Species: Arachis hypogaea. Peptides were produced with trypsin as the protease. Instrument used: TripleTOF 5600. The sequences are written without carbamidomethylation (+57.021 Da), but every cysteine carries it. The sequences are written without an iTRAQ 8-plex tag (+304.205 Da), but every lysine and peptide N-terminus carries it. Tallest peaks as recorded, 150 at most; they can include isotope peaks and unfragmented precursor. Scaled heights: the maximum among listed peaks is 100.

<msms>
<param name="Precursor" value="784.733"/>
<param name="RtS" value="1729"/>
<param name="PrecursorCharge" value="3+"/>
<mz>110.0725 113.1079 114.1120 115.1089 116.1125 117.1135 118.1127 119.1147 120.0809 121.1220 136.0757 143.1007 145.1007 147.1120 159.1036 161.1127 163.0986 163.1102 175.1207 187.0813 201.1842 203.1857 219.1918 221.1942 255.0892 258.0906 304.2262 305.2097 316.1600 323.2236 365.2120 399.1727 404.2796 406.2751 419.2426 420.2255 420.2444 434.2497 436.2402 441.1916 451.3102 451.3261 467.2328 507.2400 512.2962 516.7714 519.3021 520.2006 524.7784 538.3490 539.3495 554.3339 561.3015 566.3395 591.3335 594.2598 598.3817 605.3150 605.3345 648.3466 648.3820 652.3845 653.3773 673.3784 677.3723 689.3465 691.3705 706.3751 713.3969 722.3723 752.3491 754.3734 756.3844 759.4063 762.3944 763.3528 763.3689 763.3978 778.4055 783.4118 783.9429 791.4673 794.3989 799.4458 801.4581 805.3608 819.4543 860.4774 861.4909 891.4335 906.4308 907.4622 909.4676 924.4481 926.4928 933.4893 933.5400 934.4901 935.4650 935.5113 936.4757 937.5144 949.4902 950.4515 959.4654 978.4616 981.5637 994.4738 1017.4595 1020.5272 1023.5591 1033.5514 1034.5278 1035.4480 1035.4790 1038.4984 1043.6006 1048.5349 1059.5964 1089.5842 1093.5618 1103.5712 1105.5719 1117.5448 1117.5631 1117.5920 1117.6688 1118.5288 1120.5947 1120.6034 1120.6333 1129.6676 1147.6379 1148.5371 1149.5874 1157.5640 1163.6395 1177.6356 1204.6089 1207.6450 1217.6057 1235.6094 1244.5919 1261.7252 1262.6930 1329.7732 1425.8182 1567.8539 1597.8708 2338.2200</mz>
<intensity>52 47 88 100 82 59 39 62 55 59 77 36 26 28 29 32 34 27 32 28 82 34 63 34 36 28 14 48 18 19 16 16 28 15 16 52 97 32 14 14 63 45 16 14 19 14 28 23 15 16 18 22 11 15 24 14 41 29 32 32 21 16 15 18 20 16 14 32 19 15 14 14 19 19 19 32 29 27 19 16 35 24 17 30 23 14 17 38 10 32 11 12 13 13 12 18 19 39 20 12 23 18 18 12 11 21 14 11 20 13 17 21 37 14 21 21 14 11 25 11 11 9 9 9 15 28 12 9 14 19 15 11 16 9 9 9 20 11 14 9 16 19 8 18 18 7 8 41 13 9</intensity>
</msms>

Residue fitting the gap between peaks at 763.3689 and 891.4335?
Observed difference: 128.0646. Matching residue: glutamine (Q). Residue mass: 128.0586.

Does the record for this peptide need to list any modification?
Negative.

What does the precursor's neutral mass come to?
Mass (neutral) 2351.177 Da, computed as (m/z − 1.00728) × 3.

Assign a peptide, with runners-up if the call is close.
DVEDQSGLSPCFDFK (99%)

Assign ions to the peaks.
113.1079	tag reporter
114.1120	tag reporter
115.1089	tag reporter
116.1125	tag reporter
117.1135	tag reporter
118.1127	tag reporter
119.1147	tag reporter
121.1220	tag reporter
305.2097	whole tag
420.2444	b1
451.3261	y1
519.3021	b2
598.3817	y2
648.3466	b3
713.3969	y3
722.3723	y10-H2O++
763.3689	b4
860.4774	y4
891.4335	b5
978.4616	b6
1017.4595	b7-H2O
1020.5272	y5
1035.4790	b7
1117.5631	y6
1204.6089	y7
1217.6057	b9-H2O
1235.6094	b9

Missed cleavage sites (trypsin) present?
Zero missed sites.

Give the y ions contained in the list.
y1, y2, y3, y4, y5, y6 and y7.

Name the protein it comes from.
Peptidase A1 domain-containing protein (Ahy_B06g083475, A0A444YPT7), residues 368 to 382 (not unique: other genes encoding it, 1).

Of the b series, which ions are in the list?
b1, b2, b3, b4, b5, b6, b7 and b9.